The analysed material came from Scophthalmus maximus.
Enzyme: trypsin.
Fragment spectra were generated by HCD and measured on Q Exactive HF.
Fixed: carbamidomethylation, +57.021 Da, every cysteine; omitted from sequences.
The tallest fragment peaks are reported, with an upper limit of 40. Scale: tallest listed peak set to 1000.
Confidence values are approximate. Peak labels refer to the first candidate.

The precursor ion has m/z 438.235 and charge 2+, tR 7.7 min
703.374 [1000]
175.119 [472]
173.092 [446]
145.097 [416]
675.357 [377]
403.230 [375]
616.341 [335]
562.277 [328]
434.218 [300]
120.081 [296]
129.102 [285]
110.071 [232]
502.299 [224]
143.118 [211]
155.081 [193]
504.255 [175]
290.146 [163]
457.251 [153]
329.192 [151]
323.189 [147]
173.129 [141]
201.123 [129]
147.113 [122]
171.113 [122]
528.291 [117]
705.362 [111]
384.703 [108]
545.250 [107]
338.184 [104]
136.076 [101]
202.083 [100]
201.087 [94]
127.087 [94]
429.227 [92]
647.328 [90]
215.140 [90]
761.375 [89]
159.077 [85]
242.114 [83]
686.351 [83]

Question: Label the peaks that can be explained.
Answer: 175.12 [y1 +R], 290.15 [y2 +D], 403.23 [y3 +L], 502.30 [y4 +V], 616.34 [y5 +N], 703.37 [y6 +S], 173.09 [b2 +AT], 686.35 [y6-NH3], 155.08 [b2-H2O], 242.11 [b3-H2O], 145.10 [a2], 429.23 [p-H2O^2+], 202.08 [SN internal]

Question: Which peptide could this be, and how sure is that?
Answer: ATSNVLDR, probability 0.99

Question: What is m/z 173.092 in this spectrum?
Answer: m/z 173.092 represents b2, namely the first 2 residues (AT), charge 1+.

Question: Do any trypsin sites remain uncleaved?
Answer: No site was missed.

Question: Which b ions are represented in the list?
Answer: b2.